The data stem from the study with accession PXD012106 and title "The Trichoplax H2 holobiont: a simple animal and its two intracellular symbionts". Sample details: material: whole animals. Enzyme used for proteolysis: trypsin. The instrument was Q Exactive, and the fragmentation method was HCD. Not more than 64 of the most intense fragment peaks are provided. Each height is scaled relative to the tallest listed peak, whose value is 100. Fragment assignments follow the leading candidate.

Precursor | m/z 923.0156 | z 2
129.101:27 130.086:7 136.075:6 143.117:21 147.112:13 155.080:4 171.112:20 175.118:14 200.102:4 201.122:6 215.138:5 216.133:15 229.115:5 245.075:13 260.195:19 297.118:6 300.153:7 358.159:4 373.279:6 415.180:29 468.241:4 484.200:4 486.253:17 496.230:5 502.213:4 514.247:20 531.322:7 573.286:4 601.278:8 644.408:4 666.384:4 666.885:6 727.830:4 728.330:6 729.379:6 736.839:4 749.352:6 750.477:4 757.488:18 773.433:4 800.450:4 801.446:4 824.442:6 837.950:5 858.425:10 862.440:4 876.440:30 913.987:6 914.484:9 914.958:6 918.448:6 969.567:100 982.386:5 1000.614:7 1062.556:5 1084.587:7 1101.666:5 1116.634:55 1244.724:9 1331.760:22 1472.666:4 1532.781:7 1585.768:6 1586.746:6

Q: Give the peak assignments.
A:
175.12	y1
531.32	y5
644.41	y6
757.49	y7
969.57	y9
1116.63	y10
1244.72	y11
1331.76	y12
666.38	y12^2
773.43	y14^2
837.95	y15^2
171.11	b2
300.15	b3
415.18	b4
514.25	b5
601.28	b6
729.38	b7
876.44	b8
858.43	b8-18
143.12	a2
486.25	a5
573.29	a6
914.48	prec-17^2
201.12	int. DL-28
215.14	int. TL
216.13	int. SK
229.12	int. DL
245.08	int. ED
358.16	int. LED
666.89	y12^2 iso1

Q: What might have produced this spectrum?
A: GLEDVSKFPDLIATLAR [90%]

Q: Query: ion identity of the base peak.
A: m/z: 969.567 | Ion: y9 | Description: the last 9 residues (PDLIATLAR), charge 1+

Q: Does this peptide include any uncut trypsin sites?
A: 1, located after K7.

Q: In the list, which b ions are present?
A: b2, b3, b4, b5, b6, b7 and b8.